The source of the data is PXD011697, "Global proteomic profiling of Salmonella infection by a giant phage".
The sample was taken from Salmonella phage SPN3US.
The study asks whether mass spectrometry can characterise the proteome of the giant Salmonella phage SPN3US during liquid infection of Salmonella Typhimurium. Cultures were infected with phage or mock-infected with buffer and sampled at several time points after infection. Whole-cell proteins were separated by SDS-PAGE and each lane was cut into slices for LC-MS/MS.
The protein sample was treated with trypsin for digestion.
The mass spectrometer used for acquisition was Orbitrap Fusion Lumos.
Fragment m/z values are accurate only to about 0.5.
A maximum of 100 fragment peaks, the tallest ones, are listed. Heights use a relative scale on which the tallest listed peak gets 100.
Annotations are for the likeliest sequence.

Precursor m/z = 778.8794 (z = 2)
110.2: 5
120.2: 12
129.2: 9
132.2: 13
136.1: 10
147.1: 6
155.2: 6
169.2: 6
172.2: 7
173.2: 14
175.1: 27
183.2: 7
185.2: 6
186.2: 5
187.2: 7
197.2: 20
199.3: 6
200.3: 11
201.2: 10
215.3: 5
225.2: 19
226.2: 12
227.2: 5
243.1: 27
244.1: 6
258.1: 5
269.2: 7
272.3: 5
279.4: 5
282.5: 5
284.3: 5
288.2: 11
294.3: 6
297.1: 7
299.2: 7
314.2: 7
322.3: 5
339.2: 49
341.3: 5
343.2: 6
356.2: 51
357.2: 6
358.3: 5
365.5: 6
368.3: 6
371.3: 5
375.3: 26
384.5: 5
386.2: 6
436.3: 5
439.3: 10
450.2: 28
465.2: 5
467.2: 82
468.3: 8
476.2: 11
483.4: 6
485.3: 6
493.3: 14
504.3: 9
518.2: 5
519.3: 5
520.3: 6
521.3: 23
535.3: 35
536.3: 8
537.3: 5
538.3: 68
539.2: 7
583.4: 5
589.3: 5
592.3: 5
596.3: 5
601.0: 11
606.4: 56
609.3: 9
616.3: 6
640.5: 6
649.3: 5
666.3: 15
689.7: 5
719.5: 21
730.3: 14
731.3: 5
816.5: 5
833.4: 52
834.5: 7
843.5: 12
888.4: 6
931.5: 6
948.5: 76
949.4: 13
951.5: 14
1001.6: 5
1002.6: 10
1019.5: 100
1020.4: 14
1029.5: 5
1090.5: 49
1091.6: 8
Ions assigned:
175.1,y1 +R
288.2,y2 +L
375.3,y3 +S
535.3,y4 +C[Carbamidomethyl]
606.4,y5 +A
719.5,y6 +L
833.4,y7 +N
948.5,y8 +D
1019.5,y9 +A
1090.5,y10 +A
225.2,b2 +[Gln->pyro-Glu]-QL
339.2,b3 +N
467.2,b4 +Q
538.3,b5 +A
609.3,b6 +A
951.5,b9 +DNL
518.2,y4-NH3
589.3,y5-NH3
816.5,y7-NH3
931.5,y8-NH3
1001.6,y9-H2O
322.3,b3-NH3
450.2,b4-NH3
520.3,b5-H2O
521.3,b5-NH3
592.3,b6-NH3
197.2,a2
439.3,a4
468.3,b4 isotope
536.3,y4 isotope
539.2,b5 isotope
834.5,y7 isotope
949.4,y8 isotope
1020.4,y9 isotope
1091.6,y10 isotope
Rank 1: [Gln->pyro-Glu]-QLNQAADNLAC[Carbamidomethyl]SLR
Reliability: 99%
Mods: cyclisation to pyroglutamate on the N-terminus and carbamidomethylation on C11 | Chemical formula: C63H105N21O23S | Theoretical neutral mass: 1555.7413 Da | Precursor mass error: +1.9 ppm | Explained intensity: 62% | Cleavages seen: 12 of 13 | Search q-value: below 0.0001 | Measured neutral mass: 1555.744 Da | Residues the ladder does not order: Q1-L2